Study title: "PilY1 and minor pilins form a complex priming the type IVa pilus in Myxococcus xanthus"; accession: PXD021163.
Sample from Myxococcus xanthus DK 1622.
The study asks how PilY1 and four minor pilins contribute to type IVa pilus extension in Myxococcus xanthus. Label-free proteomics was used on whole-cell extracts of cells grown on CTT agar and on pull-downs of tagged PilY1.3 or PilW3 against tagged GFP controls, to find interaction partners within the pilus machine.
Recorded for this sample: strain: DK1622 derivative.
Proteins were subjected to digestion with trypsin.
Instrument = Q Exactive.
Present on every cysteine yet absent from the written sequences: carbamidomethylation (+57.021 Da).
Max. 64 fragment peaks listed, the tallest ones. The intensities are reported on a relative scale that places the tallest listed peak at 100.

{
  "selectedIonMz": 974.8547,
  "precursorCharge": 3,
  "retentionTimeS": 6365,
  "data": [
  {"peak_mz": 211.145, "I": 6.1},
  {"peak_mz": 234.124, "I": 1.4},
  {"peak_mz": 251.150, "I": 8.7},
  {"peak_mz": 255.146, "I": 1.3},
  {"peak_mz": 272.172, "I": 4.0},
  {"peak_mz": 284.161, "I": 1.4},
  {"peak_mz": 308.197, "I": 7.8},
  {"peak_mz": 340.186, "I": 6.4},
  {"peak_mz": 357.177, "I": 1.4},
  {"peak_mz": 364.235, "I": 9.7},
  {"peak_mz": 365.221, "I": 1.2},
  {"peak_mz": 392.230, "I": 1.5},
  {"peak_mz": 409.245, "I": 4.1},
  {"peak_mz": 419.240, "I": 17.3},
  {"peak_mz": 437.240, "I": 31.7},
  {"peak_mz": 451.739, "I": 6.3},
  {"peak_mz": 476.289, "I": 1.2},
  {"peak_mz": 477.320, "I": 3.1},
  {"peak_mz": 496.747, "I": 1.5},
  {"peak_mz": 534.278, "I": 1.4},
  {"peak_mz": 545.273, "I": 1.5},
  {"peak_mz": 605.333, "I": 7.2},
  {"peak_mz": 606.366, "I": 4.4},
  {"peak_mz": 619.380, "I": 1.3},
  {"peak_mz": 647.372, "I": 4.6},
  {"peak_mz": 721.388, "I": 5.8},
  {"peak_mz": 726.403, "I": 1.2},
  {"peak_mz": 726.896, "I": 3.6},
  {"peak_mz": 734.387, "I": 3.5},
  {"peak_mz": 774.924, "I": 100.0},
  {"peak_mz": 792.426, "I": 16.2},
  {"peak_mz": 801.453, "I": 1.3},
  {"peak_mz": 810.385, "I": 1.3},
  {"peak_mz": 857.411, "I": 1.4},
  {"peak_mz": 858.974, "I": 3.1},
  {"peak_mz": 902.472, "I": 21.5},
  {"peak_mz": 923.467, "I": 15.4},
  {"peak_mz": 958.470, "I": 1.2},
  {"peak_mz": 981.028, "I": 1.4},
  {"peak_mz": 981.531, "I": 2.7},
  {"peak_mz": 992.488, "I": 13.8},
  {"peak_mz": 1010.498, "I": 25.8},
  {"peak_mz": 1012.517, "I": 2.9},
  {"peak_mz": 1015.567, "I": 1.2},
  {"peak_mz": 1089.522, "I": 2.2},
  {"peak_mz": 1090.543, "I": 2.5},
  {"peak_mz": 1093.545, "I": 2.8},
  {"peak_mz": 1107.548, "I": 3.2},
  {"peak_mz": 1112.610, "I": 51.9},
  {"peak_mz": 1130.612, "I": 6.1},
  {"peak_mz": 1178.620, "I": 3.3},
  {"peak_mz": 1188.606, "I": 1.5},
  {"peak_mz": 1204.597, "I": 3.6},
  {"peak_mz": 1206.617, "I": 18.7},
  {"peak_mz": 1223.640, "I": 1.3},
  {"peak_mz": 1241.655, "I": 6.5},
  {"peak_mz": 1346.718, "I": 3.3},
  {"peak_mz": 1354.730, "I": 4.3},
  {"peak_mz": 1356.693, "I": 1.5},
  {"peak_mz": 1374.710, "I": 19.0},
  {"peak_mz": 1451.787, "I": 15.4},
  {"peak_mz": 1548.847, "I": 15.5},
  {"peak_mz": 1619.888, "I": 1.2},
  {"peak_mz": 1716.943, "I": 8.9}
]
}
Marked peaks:
272.172: y2 +PR
419.240: y3 +F
734.387: y6 +SLD
902.472: y8 +PA
451.739: y8(2+)
1015.567: y9 +L
1112.610: y10 +P
1241.655: y11 +E
1354.730: y12 +L
1451.787: y13 +P
726.403: y13(2+)
1548.847: y14 +P
774.924: y14(2+)
1619.888: y15 +A
1716.943: y16 +P
858.974: y16(2+)
1223.640: y23(2+)
251.150: b2 +IH
364.235: b3 +I
477.320: b4 +L
606.366: b5 +E
721.388: b6 +D
792.426: b7 +A
923.467: b8 +M
1010.498: b9 +S
1107.548: b10 +P
1206.617: b11 +V
1374.710: b13 +PA
255.146: y2-NH3
992.488: b9-H2O
496.747: b9-H2O(2+)
545.273: b10-H2O(2+)
1188.606: b11-H2O
1356.693: b13-H2O
1178.620: a11
1346.718: a13
211.145: int PL
284.161: int SPV
308.197: int PPL
340.186: int PLE
365.221: int PVPA
437.240: int PPLE
476.289: int PAPPL
605.333: int PAPPLE
647.372: int PPLEPL
Possible peptides:
* IHILEDAMSPVPAPPLEPLPASLDFPR 99%
Mods: none
Calculated monoisotopic mass: 2921.5361 Da
Explained intensity: 92%
Cleavages seen: 21 of 26
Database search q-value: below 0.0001
Source protein: Nicotinamidase (MXAN_5574, Q1D0W0)
Position in protein: 272-298
Measured neutral mass: 2921.542 Da
Stretches of unproven order: I1-H2, P20-A21, S22-D24, P26-R27